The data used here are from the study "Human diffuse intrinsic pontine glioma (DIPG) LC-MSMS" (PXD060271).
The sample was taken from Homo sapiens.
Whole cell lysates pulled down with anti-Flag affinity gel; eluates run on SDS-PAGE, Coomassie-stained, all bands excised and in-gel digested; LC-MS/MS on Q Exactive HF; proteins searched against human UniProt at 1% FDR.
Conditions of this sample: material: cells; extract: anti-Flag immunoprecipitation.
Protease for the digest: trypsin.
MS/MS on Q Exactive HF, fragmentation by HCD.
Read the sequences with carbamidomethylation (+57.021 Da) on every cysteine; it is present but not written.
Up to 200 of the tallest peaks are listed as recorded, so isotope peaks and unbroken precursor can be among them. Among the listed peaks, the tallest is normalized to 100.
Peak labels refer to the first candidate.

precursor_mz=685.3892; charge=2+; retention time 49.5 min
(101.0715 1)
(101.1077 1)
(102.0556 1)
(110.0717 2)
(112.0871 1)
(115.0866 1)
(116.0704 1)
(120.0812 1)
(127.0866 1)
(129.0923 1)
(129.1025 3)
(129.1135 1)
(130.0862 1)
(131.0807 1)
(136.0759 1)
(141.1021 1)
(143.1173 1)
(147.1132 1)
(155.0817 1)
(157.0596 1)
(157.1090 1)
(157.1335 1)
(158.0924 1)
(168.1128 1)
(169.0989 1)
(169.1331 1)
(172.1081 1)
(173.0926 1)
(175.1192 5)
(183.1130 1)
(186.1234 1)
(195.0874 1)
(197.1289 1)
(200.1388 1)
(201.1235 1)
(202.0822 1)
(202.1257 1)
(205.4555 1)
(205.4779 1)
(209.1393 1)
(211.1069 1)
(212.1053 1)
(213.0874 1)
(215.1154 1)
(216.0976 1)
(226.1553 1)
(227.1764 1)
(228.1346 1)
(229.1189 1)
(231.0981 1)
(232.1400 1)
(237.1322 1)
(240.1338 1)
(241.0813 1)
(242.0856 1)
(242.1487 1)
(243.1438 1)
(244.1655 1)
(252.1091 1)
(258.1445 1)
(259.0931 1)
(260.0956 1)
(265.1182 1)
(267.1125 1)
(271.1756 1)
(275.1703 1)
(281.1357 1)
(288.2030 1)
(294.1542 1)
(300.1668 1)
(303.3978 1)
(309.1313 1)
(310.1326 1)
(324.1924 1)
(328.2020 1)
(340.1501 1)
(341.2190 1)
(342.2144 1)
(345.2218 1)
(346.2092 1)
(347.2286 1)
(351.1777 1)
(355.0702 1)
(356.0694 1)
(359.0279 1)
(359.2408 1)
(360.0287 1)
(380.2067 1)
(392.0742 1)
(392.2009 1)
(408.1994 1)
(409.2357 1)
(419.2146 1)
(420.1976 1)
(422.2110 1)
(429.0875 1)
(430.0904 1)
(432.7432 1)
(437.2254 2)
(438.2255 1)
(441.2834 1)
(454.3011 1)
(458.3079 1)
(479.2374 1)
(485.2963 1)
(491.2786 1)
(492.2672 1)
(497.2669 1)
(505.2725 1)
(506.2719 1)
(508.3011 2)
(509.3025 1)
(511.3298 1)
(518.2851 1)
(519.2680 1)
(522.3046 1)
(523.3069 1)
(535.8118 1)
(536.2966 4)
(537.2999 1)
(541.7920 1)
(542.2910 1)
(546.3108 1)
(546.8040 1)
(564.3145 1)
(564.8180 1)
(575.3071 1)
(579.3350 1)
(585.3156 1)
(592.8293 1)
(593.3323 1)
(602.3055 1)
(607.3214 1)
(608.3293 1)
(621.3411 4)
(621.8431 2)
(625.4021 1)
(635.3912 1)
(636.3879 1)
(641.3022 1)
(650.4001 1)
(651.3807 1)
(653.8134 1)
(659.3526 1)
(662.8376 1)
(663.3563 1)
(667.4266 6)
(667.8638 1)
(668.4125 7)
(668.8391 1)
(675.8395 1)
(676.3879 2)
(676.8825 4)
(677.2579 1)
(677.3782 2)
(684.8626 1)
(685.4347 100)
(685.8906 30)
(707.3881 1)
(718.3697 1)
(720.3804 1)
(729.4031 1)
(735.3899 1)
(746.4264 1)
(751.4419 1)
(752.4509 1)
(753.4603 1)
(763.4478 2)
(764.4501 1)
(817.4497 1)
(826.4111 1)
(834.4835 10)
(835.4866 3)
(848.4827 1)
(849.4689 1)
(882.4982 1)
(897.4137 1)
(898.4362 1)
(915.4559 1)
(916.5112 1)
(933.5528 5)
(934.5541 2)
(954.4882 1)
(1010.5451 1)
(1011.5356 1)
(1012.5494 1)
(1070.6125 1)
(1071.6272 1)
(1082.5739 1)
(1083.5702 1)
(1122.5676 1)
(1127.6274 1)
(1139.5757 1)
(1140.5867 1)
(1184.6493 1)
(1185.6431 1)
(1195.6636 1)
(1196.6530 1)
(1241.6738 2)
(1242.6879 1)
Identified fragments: y_1 +R = 175.1192, y_2 +I = 288.2030, y_3 +A = 359.2408, y_4 +Y = 522.3046, y_5 +I = 635.3912, y_6 +Q = 763.4478, y_7 +A = 834.4835, y_8 +V = 933.5528, y_9 +H = 1070.6125, y_9 2+ = 535.8118, y_10 +G = 1127.6274, y_10 2+ = 564.3145, y_11 +G = 1184.6493, y_11 2+ = 592.8293, y_12 +G = 1241.6738, y_12 2+ = 621.3411, b_2 +KG = 186.1234, b_3 +G = 243.1438, b_4 +G = 300.1668, b_5 +H = 437.2254, b_6 +V = 536.2966, b_8 +AQ = 735.3899, b_9 +I = 848.4827, b_10 +Y = 1011.5356, b_10 2+ = 506.2719, b_11 +A = 1082.5739, b_11 2+ = 541.7920, b_12 +I = 1195.6636, y_1-H2O = 157.1090, y_1-NH3 = 158.0924, y_2-NH3 = 271.1756, y_3-NH3 = 342.2144, y_4-NH3 = 505.2725, y_6-NH3 = 746.4264, y_7-NH3 = 817.4497, y_7-NH3 2+ = 409.2357, b_2-H2O = 168.1128, b_2-NH3 = 169.0989, b_5-H2O = 419.2146, b_5-NH3 = 420.1976, b_6-H2O = 518.2851, b_6-NH3 = 519.2680, b_8-NH3 = 718.3697, b_10-H2O 2+ = 497.2669, a_1 = 101.1077, a_6 = 508.3011, prec-H2O 2+ = 676.3879, prec-NH3 2+ = 676.8825, int. GH = 195.0874, int. QI = 242.1487, int. GGH = 252.1091, int. GHV = 294.1542, int. GGGH = 309.1313, int. GGHV = 351.1777, immonium Q = 101.0715, immonium H = 110.0717, immonium R-NH3 = 112.0871, immonium R = 129.1135, immonium Y = 136.0759, int. GGGH 13C = 310.1326, b_5 13C = 438.2255, a_6 13C = 509.3025, y_4 13C = 523.3069, b_6 13C = 537.2999, b_11 2+ 13C = 542.2910, y_10 2+ 13C = 564.8180, y_11 2+ 13C = 593.3323, y_12 2+ 13C = 621.8431, prec-NH3 2+ 13C = 677.3782, y_6 13C = 764.4501, y_7 13C = 835.4866, y_8 13C = 934.5541, b_11 13C = 1083.5702, y_11 13C = 1185.6431, y_12 13C = 1242.6879
Call: KGGGHVAQIYAIR (prob. 99%)
PTMs: none; Formula: C61H100N20O16; Error: +0.9 ppm; Explained intensity: 31%; Cleavages seen: 12 of 12; Precursor neutral mass: 1368.764 Da; Order taken from the database: none